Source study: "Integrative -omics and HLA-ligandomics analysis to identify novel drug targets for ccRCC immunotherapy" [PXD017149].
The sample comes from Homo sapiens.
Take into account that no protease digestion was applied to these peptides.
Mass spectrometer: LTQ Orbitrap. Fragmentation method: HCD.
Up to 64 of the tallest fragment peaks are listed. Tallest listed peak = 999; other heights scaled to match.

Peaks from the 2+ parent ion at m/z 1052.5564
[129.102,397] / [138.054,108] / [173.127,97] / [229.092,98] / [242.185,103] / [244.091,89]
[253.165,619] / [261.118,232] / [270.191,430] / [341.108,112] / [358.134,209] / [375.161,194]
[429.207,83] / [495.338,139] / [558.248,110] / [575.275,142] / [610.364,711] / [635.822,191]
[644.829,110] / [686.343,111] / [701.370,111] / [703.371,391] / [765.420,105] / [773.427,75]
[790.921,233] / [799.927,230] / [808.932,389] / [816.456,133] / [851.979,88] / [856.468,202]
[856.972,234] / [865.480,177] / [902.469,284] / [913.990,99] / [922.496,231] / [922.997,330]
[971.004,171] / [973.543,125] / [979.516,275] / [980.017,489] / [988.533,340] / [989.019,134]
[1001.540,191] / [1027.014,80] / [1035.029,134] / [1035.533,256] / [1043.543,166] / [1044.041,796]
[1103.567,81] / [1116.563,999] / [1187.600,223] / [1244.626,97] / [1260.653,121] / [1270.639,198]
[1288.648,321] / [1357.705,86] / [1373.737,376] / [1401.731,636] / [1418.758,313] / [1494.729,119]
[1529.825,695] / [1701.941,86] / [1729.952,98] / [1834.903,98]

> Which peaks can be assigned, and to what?
1116.563: b9
1044.041: p-NH3^2
610.364: b5
1529.825: b13
1401.731: b12
253.165: b2-NH3
980.017: b17^2 13C
270.191: b2
703.371: y6
808.932: b14^2
1373.737: a12
988.533: y9
922.997: b16^2 13C
1288.648: b11
902.469: b7
979.516: b17^2
856.972: b15-H2O^2 13C
261.118: y2
922.496: b16^2
799.927: b14-H2O^2
1187.600: b10
358.134: y3-NH3
856.468: b15-H2O^2
1270.639: b11-H2O
375.161: y3
635.822: b11-H2O^2
1001.540: b8
865.480: b15^2
971.004: b17-NH3^2
1043.543: p-H2O^2
575.275: y5
495.338: b4
816.456: y7
973.543: a8
1260.653: a11
1494.729: y13
686.343: y6-NH3
701.370: b12^2
558.248: y5-NH3
644.829: b11^2
765.420: b13^2
242.185: int(LK)
913.990: b16-NH3^2
229.092: int(NN)
1729.952: b15
1834.903: y16
244.091: y2-NH3
1701.941: a15
429.207: int(SLNN)
1103.567: y10
773.427: b6

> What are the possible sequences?
LRPKDYEVDATLKSLNNQ - almost certain

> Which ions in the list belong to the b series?
b2, b4, b5, b6, b7, b8, b9, b10, b11, b12, b13, b14, b15, b16 and b17.

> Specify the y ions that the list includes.
y2, y3, y5, y6, y7, y9, y10, y13 and y16.

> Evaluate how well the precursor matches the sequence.
With a calculated m/z of 1052.5553, the error comes to +1.1 ppm.